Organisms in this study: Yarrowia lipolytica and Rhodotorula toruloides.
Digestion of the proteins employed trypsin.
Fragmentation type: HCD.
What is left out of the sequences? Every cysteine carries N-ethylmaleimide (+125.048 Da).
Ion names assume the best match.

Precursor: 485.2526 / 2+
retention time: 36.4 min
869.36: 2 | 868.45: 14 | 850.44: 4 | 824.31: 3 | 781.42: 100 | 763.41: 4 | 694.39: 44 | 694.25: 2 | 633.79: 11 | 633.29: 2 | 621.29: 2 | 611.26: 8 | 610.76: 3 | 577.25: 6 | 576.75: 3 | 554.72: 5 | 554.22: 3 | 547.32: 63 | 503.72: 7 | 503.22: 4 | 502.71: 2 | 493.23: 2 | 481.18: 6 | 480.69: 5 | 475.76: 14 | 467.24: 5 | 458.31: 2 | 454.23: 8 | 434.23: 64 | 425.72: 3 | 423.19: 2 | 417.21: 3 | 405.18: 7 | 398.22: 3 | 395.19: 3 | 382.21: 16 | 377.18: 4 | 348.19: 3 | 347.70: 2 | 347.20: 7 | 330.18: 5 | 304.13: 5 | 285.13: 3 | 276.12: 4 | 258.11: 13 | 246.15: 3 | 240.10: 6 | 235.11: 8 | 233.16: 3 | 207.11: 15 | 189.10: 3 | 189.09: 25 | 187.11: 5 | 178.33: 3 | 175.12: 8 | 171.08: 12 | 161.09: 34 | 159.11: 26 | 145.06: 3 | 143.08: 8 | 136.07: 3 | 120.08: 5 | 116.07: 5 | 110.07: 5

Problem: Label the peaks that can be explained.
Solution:
m/z 120.08: imm. F
m/z 161.09: a2
m/z 171.08: b2-H2O
m/z 175.12: y1
m/z 189.09: b2
m/z 207.11: SF-CO internal
m/z 235.11: SF internal
m/z 246.15: y2
m/z 258.11: b3-H2O
m/z 276.12: b3
m/z 330.18: y3-NH3
m/z 347.20: y3
m/z 347.70: y6 2+
m/z 348.19: SFL internal
m/z 382.21: y7-H2O 2+
m/z 395.19: a4
m/z 405.18: b4-H2O
m/z 417.21: y4-NH3
m/z 423.19: b4
m/z 425.72: y8-H2O 2+
m/z 434.23: y4
m/z 547.32: y5
m/z 694.39: y6
m/z 763.41: y7-H2O
m/z 781.42: y7
m/z 850.44: y8-H2O
m/z 868.45: y8

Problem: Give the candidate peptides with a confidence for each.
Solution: TSSFLSTAR (0.99)

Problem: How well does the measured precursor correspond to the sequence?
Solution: With a calculated m/z of 485.2536, the error comes to -2.1 ppm.